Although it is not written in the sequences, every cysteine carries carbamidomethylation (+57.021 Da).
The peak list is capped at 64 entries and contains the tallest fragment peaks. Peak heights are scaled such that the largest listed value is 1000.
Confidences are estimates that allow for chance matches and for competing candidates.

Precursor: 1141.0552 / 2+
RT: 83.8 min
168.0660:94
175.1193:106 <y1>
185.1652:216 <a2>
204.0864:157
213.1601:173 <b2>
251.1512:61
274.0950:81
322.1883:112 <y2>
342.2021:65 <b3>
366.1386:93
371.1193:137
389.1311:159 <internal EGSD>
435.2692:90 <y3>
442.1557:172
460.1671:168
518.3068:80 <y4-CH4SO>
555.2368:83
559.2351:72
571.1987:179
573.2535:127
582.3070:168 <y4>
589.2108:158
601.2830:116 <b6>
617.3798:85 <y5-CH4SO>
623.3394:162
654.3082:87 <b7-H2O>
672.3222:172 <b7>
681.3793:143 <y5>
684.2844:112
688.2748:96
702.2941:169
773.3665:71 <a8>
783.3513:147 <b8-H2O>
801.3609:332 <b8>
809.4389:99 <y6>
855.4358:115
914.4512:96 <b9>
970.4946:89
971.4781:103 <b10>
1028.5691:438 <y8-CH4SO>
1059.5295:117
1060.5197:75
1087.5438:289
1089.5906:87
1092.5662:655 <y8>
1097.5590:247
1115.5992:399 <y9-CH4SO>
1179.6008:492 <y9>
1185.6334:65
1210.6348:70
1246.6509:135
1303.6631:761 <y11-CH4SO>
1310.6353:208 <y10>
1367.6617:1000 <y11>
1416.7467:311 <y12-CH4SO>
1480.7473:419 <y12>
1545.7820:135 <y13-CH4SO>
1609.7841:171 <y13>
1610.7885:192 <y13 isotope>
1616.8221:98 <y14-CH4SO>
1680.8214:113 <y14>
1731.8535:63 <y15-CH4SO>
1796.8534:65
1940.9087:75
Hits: {"IVEGSDAEIGMSPWQVM[Oxidation]LFR": "99%"}
Mods: oxidation on M17 | Elemental formula: C101H157N25O31S2 | Monoisotopic mass: 2280.0919 Da | Error: +1.7 ppm | Share of listed intensity explained: 69% | Protein's organism: Homo sapiens | Precursor neutral mass: 2280.096 Da

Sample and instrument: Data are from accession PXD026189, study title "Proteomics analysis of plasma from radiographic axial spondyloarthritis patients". Species sampled: Homo sapiens. Sample details: material: depleted plasma; treatment: adalimumab; clinical group: axial spondyloarthritis, non-responder. Protein cleavage by trypsin. Source instrument: Q Exactive HF.